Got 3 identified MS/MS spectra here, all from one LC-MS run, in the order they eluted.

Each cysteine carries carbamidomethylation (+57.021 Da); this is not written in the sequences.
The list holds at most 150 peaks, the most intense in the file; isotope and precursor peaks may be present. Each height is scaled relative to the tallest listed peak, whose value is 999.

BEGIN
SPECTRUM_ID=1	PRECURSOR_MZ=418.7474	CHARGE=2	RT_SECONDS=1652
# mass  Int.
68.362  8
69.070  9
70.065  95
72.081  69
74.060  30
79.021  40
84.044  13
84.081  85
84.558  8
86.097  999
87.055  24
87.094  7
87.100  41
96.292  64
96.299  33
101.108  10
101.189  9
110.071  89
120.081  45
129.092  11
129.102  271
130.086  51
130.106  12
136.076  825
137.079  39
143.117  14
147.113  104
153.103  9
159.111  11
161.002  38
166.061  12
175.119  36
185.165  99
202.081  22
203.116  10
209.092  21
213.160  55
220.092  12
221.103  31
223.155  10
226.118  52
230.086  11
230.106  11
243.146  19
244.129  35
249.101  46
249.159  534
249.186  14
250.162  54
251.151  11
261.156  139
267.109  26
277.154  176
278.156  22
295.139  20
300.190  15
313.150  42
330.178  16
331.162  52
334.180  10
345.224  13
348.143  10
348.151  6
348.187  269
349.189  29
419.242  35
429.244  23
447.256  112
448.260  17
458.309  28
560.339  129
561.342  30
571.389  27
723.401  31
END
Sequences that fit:
- LYIVSNK [confident]
PTMs: none; Monoisotopic mass: 835.4804 Da; Intensity explained: 81%; Cleavages seen: 6 of 6
Peak labels: 72.081 = imm. V, 84.081 = imm. K-17, 86.097 = imm. L/I, 87.055 = imm. N, 87.100 = imm. L/I 13C, 101.108 = imm. K, 129.102 = y_1-18, 130.086 = y_1-17, 130.106 = y_1-18 13C, 136.076 = imm. Y, 137.079 = imm. Y 13C, 147.113 = y_1, 185.165 = int(IV-28), 202.081 = int(SN), 213.160 = int(IV), 243.146 = y_2-18, 244.129 = y_2-17, 249.159 = a_2, 250.162 = a_2 13C, 261.156 = y_2, 277.154 = b_2, 278.156 = b_2 13C, 300.190 = int(IVS), 330.178 = y_3-18, 331.162 = y_3-17, 348.187 = y_3, 349.189 = y_3 13C, 429.244 = y_4-18, 447.256 = y_4, 448.260 = y_4 13C, 560.339 = y_5, 561.342 = y_5 13C, 723.401 = y_6

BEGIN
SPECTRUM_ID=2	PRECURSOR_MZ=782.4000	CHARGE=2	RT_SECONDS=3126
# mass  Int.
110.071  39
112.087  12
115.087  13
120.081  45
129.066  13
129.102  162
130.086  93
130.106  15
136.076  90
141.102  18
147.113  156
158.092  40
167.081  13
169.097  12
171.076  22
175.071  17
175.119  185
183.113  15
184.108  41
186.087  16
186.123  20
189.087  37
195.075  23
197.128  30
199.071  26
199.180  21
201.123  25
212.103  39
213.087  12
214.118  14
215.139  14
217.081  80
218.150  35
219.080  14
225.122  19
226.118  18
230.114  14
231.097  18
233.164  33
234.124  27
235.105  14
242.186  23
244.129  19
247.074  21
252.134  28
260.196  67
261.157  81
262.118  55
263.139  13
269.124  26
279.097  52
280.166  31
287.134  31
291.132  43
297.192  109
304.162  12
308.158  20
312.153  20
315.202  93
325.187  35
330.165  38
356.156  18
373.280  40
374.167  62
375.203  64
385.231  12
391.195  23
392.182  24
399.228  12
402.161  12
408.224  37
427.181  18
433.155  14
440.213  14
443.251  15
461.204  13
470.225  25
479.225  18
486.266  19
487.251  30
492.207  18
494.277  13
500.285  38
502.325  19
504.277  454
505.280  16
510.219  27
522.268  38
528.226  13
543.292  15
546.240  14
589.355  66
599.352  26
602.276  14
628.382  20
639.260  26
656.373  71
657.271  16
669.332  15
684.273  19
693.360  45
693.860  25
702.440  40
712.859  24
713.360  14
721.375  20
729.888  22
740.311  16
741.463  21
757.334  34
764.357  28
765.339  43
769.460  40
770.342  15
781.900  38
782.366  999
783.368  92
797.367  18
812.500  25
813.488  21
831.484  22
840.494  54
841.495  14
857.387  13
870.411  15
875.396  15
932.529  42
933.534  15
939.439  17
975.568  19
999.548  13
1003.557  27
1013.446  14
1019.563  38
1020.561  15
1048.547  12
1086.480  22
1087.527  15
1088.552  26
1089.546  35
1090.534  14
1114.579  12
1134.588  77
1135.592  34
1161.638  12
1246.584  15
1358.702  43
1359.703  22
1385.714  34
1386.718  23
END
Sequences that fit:
- (+42.01)-M(+15.99)QLNSTEISELIK [probable]
PTMs: acetylation on the N-terminus and oxidation on M1; Monoisotopic mass: 1562.7862 Da; Intensity explained: 13%; Cleavages seen: 9 of 12
Peak labels: 129.102 = y_1-18, 130.086 = y_1-17, 130.106 = y_1-18 13C, 147.113 = y_1, 242.186 = y_2-18, 260.196 = y_2, 373.280 = y_3, 502.325 = y_4, 589.355 = y_5, 702.440 = y_6, 831.484 = y_7, 932.529 = y_8, 933.534 = y_8 13C, 1019.563 = y_9, 1020.561 = y_9 13C

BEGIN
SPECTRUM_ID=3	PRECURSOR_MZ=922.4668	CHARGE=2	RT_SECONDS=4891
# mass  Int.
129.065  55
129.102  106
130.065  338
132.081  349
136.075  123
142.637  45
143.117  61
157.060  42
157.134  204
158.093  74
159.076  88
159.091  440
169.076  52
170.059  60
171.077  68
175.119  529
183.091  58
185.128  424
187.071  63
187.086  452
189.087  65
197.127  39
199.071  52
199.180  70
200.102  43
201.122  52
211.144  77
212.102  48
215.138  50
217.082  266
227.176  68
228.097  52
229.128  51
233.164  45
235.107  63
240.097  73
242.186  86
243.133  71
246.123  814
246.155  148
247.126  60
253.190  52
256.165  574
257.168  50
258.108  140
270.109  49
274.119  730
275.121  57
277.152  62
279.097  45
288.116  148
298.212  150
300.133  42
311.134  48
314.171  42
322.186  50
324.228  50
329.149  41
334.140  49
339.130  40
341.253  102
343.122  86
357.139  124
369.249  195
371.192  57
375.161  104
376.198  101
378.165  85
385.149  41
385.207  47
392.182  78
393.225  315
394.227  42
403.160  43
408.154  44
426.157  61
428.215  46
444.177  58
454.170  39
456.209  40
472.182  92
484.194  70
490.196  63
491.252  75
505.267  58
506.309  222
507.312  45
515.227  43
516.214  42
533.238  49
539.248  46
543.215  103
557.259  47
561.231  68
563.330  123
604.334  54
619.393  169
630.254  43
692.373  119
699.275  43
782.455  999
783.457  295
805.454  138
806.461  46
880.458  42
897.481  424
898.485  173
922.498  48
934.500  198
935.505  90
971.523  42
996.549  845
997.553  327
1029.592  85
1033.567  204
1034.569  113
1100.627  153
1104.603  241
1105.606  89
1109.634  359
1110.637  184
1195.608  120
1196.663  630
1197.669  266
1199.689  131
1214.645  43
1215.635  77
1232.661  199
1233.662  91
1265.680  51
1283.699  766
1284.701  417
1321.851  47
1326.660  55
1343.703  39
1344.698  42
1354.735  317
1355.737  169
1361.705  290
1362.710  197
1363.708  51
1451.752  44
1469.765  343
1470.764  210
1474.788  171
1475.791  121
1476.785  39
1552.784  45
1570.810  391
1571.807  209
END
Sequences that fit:
- SWTDASSIVDYLIFAR [confident]
PTMs: none; Monoisotopic mass: 1842.9152 Da; Intensity explained: 59%; Cleavages seen: 14 of 15
Peak labels: 136.075 = imm. Y, 158.093 = y_1-17, 159.076 = int(AS), 159.091 = imm. W, 175.119 = y_1, 187.071 = int(DA), 189.087 = int(TD-28), 199.071 = int(TD-18), 199.180 = int(LI-28), 201.122 = int(SI), 217.082 = int(TD), 227.176 = int(LI), 229.128 = y_2-17, 246.123 = a_2, 246.155 = y_2, 247.126 = a_2 13C, 270.109 = int(TDA-18), 274.119 = b_2, 275.121 = b_2 13C, 277.152 = int(YL), 279.097 = int(DY), 288.116 = int(TDA), 376.198 = y_3-17, 378.165 = int(VDY), 385.149 = int(WTD-18), 392.182 = int(DYL), 393.225 = y_3, 394.227 = y_3 13C, 403.160 = int(WTD), 472.182 = b_4-18, 490.196 = b_4, 491.252 = int(IVDY), 505.267 = int(DYLI), 506.309 = y_4, 507.312 = y_4 13C, 533.238 = a_5, 543.215 = b_5-18, 561.231 = b_5, 619.393 = y_5, 630.254 = b_6-18, 782.455 = y_6, 783.457 = y_6 13C, 880.458 = y_7-17, 897.481 = y_7, 898.485 = y_7 13C, 996.549 = y_8, 997.553 = y_8 13C, 1109.634 = y_9, 1110.637 = y_9 13C, 1196.663 = y_10, 1197.669 = y_10 13C, 1265.680 = y_11-18, 1283.699 = y_11, 1284.701 = y_11 13C, 1354.735 = y_12, 1355.737 = y_12 13C, 1451.752 = y_13-18, 1469.765 = y_13, 1470.764 = y_13 13C, 1570.810 = y_14, 1571.807 = y_14 13C
Probably co-isolated: ALALLEQAVEIEQLFR (2+), giving 185.128 = b_2, 256.165 = b_3, 322.186 = y_2, 369.249 = b_4, 563.330 = y_4, 692.373 = y_5, 805.454 = y_6, 934.500 = y_7, 1033.567 = y_8, 1104.603 = y_9, 1232.661 = y_10, 1361.705 = y_11, 1474.788 = y_12

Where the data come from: Sample organism: Escherichia coli. The protease here was trypsin. Instrument: Q Exactive; fragmentation: HCD.